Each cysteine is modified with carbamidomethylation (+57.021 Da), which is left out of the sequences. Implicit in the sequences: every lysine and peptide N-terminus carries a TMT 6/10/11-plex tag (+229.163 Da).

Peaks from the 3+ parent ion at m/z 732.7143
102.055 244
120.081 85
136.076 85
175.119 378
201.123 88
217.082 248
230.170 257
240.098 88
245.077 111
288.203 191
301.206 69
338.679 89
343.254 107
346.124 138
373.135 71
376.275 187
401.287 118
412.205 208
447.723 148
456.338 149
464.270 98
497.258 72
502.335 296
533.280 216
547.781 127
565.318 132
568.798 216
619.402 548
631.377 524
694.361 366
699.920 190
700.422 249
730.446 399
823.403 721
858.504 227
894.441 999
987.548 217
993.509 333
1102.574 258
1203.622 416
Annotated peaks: 175.119 is y1, 288.203 is y2, 401.287 is y3, 502.335 is y4, 631.377 is y5, 730.446 is y6, 858.504 is y7, 987.548 is y8, 1102.574 is y9, 1203.622 is y10, 301.206 is b1, 464.270 is b2, 565.318 is b3, 694.361 is b4, 823.403 is b5, 894.441 is b6, 993.509 is b7, 201.123 is internal VT, 217.082 is internal TD, 245.077 is internal DE, 346.124 is internal TDE, 373.135 is internal DEQ, 102.055 is imm E, 136.076 is imm Y, 230.170 is intact tag
Peptide: AYTEEAVTDEQVETLLR (almost certain)
Theoretical neutral mass: 2195.1160 Da
Mass error: +2.3 ppm
Observed mass: 2195.121 Da

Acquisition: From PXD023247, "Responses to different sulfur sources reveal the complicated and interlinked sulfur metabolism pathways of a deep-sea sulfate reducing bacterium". Species: Oceanidesulfovibrio marinus. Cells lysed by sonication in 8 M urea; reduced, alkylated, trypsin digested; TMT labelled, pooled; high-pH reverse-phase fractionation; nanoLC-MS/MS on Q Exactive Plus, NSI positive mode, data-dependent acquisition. The sample: run type: fraction series; strain: CS1; material: cells. Peptides were generated by digestion with trypsin. Acquired on Q Exactive Plus with HCD.